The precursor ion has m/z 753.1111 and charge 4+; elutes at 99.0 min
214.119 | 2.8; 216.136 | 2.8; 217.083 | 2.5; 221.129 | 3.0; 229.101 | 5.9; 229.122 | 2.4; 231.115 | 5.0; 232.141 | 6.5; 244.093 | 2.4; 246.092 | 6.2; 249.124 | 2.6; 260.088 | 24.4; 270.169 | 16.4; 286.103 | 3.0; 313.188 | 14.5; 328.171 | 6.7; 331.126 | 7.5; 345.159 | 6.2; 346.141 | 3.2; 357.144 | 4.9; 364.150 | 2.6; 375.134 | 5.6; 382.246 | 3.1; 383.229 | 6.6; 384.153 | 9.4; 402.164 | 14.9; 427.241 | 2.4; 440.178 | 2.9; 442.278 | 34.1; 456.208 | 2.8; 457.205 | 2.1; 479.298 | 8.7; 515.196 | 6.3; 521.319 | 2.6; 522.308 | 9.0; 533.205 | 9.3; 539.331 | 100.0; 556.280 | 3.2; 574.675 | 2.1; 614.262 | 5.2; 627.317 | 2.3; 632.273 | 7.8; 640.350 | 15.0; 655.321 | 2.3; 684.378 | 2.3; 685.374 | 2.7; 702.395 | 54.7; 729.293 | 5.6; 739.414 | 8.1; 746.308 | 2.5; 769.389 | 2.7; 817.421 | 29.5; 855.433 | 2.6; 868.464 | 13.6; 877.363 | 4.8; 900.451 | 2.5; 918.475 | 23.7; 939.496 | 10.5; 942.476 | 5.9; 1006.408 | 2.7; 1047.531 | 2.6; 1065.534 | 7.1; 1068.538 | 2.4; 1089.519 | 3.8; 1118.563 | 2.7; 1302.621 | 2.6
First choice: SGDAAMVNMEPSKPMVVEAFTDYPPLGR
ID confidence: 99%
Modified residues: none
Chemical formula: C131H205N33O42S3
Theoretical neutral mass: 3008.4082 Da
Mass error: +2.4 ppm
Backbone bonds with an ion: 14 of 27
From protein: Elongation factor 1-alpha (BN1205_013060, A0A0F7US18)
Location: 382-409
Protein's organism: Toxoplasma gondii
Measured neutral mass: 3008.415 Da
Order not fixed by the main ion series: S1-D3, N8-M9, P11-A19, P25-L26, G27-R28
Interpreted peaks: y2 = 232.141, y4 = 442.278, y5 = 539.331, y5(2+) = 270.169, y6 = 702.395, y7 = 817.421, y8 = 918.475, y9 = 1065.534, b3 = 260.088, b4 = 331.126, b5 = 402.164, b6 = 533.205, b7 = 632.273, b9 = 877.363, b10 = 1006.408, y5-NH3 = 522.308, y6-NH3 = 685.374, y9-H2O = 1047.531, y10-H2O = 1118.563, b5-H2O = 384.153, b6-H2O = 515.196, b7-H2O = 614.262, b8-NH3 = 729.293, internal VN = 214.119, internal SK = 216.136, internal TD = 217.083, internal FT-CO = 221.129, internal PM = 229.101, internal MV = 231.115, internal GDA = 244.093, internal NM = 246.092, internal FT = 249.124, internal PSK = 313.188, internal PMV = 328.171, internal MVN = 345.159, internal FTD-H2O = 346.141, internal FTD = 364.150, internal NME = 375.134, internal PMVV = 427.241, internal PMVVE = 556.280, internal PMVVEA = 627.317, internal PSKPMV = 640.350

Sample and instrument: The analysed material came from Toxoplasma gondii RH. The sample: strain: RH; material: tachyzoites (purified from human foreskin fibroblasts); treatment: biotin 160 µM; time: 18 h; medium: D10 medium on human foreskin fibroblasts; extract: streptavidin pull-down of biotinylated proteins, on-bead trypsin digest. Digestion protease: trypsin. Which instrument? Q Exactive.